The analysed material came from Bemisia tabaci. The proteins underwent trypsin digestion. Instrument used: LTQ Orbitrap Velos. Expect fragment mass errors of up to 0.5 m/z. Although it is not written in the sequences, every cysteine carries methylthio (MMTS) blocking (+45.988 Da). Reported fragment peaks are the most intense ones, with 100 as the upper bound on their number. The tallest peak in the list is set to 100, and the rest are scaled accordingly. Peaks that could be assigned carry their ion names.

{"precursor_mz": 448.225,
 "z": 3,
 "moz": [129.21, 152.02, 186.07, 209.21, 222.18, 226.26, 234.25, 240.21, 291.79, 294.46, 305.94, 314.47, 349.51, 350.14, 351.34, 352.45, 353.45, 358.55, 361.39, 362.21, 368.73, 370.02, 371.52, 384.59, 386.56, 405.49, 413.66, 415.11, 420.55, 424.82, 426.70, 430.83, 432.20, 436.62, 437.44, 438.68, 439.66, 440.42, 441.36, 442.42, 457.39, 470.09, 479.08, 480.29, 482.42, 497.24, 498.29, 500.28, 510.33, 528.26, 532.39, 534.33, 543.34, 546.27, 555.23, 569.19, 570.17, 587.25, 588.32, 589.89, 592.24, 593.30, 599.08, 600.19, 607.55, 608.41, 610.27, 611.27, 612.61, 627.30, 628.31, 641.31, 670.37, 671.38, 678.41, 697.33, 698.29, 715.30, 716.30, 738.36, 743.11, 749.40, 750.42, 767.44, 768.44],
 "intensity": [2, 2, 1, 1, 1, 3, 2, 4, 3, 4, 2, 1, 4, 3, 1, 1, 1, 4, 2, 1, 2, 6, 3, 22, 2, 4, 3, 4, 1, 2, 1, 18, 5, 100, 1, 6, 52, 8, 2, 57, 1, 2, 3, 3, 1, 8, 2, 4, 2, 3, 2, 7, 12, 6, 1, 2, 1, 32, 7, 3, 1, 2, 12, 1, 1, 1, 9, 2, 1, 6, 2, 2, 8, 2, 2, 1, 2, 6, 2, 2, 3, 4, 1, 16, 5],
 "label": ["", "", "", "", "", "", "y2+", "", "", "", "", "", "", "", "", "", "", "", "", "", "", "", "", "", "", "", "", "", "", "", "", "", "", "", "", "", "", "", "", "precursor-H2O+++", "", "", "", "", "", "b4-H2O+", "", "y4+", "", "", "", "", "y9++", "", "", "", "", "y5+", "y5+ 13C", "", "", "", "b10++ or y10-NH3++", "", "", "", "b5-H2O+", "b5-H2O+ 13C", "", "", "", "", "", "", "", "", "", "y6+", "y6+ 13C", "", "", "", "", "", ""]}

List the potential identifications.
EKEQLQSEHSK
P(correct): 99%

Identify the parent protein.
Alpha-taxilin (BEMITA_LOCUS9679, A0A9P0C5W7), residues 191 to 201.

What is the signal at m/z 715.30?
m/z 715.30 = y6+; the last 6 residues (QSEHSK), charge 1+.